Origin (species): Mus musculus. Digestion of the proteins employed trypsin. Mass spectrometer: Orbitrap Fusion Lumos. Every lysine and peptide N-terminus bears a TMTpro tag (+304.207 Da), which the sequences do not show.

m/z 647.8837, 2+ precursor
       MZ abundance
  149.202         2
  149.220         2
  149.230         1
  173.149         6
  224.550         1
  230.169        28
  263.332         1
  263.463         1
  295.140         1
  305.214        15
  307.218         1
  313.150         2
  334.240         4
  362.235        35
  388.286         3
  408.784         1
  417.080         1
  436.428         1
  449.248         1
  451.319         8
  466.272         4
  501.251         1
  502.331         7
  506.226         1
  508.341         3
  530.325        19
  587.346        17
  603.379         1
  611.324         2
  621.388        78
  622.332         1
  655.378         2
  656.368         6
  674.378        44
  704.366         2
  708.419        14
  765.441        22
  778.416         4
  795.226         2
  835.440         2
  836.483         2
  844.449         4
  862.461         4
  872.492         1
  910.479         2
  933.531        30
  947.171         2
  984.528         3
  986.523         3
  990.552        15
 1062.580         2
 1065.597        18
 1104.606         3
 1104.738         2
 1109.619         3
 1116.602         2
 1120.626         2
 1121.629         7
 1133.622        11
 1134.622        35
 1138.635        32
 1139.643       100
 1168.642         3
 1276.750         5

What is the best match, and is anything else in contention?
{"GPAGSP[Oxidation]GK": "highly likely, 90%"}

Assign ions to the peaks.
305.21 = whole tag, 313.15 = int PAGS, 334.24 = a1, 362.24 = b1, 451.32 = y1, 502.33 = a3, 508.34 = y2, 530.33 = b3, 587.35 = b4, 603.38 = y3-18, 621.39 = y3, 656.37 = b5-18, 674.38 = b5, 708.42 = y4, 765.44 = y5, 836.48 = y6, 844.45 = b7, 933.53 = y7

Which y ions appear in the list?
y1, y2, y3, y4, y5, y6 and y7.

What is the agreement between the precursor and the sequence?
A theoretical m/z of 647.8842 puts the error at -0.7 ppm.

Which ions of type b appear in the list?
b1, b3, b4, b5 and b7.